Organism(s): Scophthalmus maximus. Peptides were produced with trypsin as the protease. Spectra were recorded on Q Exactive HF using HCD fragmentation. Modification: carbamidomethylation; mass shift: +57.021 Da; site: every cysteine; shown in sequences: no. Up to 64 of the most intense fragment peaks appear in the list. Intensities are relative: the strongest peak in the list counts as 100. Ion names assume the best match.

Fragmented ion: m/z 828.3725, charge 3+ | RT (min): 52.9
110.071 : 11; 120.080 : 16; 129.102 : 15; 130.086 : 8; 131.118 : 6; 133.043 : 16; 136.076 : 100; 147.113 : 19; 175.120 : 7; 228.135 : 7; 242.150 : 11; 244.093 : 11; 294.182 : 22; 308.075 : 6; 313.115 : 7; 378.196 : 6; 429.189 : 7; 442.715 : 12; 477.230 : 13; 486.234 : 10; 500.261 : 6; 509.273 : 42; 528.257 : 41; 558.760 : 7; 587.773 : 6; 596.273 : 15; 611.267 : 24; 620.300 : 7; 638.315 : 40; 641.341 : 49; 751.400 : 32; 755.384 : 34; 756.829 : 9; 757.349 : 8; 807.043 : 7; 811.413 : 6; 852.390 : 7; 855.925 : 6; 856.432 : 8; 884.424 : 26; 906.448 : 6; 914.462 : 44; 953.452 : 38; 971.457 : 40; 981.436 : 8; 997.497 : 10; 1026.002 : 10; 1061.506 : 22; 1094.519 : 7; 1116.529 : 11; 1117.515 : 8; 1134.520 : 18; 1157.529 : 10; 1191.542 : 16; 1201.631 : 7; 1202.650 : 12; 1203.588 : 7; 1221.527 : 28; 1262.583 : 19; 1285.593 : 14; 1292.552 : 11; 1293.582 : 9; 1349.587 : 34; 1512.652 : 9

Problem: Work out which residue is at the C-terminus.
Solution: Lysine, i.e. K.

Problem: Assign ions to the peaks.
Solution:
ion	m/z
imm(Y)	136.076
b6+	641.341
y7+	914.462
y4+	509.273
b5+	528.257
b9+	971.457
y5+	638.315
b9-H2O+	953.452
y11+	1349.587
b7+	755.384
y6+	751.400
y9+	1221.527
b8+	884.424
y9++	611.267
y2+	294.182
y8+	1061.506
y1+	147.113
b12+	1262.583
b10+	1134.520
imm(C(cam))	133.043
b11+	1191.542
imm(F)	120.080
b11++	596.273
y1-H2O+	129.102
y11-CH4SO+	1285.593
b9-H2O++	477.230
b8++	442.715
int(NE)	244.093
imm(H)	110.071
y8-CH4SO+	997.497
b9++	486.234
y9-CH4SO+	1157.529
y12++	756.829
y12+	1512.652
y1-NH3+	130.086
a8+	856.432
y5-H2O+	620.300
b10-H2O++	558.760
precursor-CH4SO+++	807.043
int(LN)	228.135
b4+	429.189
int(CM[+15.9949])	308.075
a5+	500.261
b7++	378.196

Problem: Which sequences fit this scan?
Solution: HGSFVLNESYGACM[+15.9949]YLESQFK, 99%

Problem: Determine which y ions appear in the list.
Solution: y1, y2, y4, y5, y6, y7, y8, y9, y11 and y12.